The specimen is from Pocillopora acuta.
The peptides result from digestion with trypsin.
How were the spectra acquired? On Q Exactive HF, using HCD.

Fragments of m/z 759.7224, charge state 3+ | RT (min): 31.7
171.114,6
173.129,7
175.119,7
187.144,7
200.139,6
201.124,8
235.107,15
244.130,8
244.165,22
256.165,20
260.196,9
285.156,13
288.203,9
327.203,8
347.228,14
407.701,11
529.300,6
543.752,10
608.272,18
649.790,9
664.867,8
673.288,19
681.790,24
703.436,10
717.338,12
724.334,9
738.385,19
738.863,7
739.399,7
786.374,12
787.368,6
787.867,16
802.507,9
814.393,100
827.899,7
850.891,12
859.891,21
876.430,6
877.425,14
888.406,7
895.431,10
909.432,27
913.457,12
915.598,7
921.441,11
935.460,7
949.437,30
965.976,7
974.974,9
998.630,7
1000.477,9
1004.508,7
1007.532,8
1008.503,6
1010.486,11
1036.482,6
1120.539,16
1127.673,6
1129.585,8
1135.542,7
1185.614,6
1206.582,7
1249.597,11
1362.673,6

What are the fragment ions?
260.196 y2+ +LK, 347.228 y3+ +S, 703.436 y7+, 802.507 y8+ +V, 915.598 y9+ +I, 664.867 y12++ +HEM(+15.99), 673.288 b6+, 786.374 b7+ +L, 949.437 b8+ +Y, 543.752 b9++ +H, 608.272 b10++ +E, 681.790 b11++ +M(+15.99), 787.867 b13++ +IV, 859.891 b15++ +SG, 909.432 b16++ +V, 965.976 b17++ +I, 998.630 y10-CH4SO+, 1127.673 y11-CH4SO+, 850.891 b15-H2O++, 1000.477 b18-H2O++, 921.441 a8+, 244.130 VSG internal

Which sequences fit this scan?
TREGNDLYHEM(+15.99)IVSGVISLK - confident

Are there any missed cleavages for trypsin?
n = 1; after R2.

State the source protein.
ATP synthase subunit beta (pdam_00005794, A0A3M6UVD6, Pocillopora damicornis), residues 254 to 273; number of other genes with the same peptide: 1.